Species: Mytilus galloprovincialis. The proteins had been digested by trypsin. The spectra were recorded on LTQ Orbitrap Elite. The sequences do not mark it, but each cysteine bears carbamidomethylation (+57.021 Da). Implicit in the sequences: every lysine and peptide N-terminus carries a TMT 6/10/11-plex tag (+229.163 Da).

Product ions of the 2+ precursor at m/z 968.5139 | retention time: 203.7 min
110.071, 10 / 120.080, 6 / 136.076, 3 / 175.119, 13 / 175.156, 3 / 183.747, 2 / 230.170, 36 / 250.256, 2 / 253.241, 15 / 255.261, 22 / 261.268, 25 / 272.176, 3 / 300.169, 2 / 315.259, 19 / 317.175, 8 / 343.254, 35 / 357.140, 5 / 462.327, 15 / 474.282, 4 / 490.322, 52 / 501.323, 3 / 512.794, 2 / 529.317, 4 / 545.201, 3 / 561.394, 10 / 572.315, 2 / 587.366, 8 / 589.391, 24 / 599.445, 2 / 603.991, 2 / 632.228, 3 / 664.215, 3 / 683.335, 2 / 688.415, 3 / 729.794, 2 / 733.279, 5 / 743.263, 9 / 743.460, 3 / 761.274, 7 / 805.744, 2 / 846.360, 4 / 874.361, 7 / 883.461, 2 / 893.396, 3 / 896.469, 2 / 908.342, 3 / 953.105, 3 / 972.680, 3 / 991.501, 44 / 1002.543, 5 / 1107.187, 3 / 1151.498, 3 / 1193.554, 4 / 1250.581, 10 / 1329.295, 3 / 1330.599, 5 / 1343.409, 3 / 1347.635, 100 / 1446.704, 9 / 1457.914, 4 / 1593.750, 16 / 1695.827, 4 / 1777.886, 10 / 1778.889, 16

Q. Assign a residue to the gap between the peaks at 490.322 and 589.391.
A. They sit 99.069 apart, and that matches valine (V) (residue mass 99.068).

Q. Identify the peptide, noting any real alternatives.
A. LFVPGSDGMSEIWLR
Posterior probability: 99%

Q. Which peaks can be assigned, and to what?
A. y12 (1347.64), b2 (490.32), y8 (991.50), cleaved tag (230.17), b1 (343.25), b3 (589.39), a1 (315.26), a2 (462.33), y1 (175.12), y11 (1250.58), a3 (561.39), y13 (1446.70), y4 (587.37), imm(F) (120.08), b8 (1002.54), y12-17 (1330.60), int(PGSD) (357.14), y10 (1193.55), y3 (474.28), int(PGSDGM) (545.20), int(IW-28) (272.18), b5 (743.46), int(IW) (300.17)